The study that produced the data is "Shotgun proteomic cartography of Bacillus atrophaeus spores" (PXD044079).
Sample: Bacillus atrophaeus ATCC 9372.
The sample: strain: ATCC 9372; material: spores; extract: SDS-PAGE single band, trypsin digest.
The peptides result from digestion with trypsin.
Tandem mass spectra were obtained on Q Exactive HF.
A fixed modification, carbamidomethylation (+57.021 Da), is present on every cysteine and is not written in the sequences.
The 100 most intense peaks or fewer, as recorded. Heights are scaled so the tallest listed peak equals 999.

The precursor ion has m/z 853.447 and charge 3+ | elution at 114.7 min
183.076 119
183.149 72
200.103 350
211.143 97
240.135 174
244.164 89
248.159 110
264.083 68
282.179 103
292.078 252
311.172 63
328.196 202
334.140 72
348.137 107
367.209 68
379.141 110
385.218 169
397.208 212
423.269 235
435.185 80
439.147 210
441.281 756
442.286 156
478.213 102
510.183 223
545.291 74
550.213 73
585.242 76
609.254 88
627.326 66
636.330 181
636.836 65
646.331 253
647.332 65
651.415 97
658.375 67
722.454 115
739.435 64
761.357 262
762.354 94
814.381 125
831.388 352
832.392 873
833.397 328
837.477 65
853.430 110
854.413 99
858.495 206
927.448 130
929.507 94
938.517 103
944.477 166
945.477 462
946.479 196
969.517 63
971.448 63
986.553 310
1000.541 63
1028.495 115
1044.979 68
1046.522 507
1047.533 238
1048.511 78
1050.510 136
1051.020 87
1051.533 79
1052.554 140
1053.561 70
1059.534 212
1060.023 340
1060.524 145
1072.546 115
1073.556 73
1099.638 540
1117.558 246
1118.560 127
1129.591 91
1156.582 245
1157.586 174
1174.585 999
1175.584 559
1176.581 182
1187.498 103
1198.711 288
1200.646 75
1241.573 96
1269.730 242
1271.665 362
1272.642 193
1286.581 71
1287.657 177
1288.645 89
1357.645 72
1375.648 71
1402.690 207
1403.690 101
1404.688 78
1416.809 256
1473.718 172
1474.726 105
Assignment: AQKLPLADTFADIGATIADNFHTK
Conf.: 99%
Alternative assignments: none close
Theoretical neutral mass: 2557.3177 Da | Cleavages seen: 19 of 23 | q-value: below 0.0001 | From protein: Phosphopentomutase (deoB, A0ABN3ZCT4) | Organism: Bacillus atrophaeus | Precursor neutral mass: 2557.319 Da | Residues whose order the peaks leave open: A1-Q2, P5-L6, N20-F21, T23-K24
Peak annotations:
183.076  b2-NH3
183.149  internal-LP-CO
200.103  b2
211.143  internal-LP
248.159  y2
282.179  internal-PLA
311.172  b3-NH3
328.196  b3
334.140  internal-FAD
367.209  y3-H2O
385.218  y3
397.208  internal-PLAD
423.269  b4-H2O
435.185  internal-ADTF
441.281  b4
442.286  b4 M+1
627.326  b12-H2O^2
636.330  b12^2
636.836  b12^2 M+1
646.331  y5
647.332  y5 M+1
651.415  b6
722.454  b7
761.357  y6
762.354  y6 M+1
814.381  y7-H2O
832.392  y7
833.397  y7 M+1
837.477  b8
938.517  b9
945.477  y8
946.479  y8 M+1
1046.522  y9
1047.533  y9 M+1
1050.510  y20-H2O^2
1051.020  y20-H2O^2 M+1
1059.534  y20^2
1117.558  y10
1118.560  y10 M+1
1156.582  y11-H2O
1157.586  y11-H2O M+1
1174.585  y11
1175.584  y11 M+1
1176.581  y11 M+2
1271.665  b12
1287.657  y12
1402.690  y13
1403.690  y13 M+1
1404.688  y13 M+2
1473.718  y14
1474.726  y14 M+1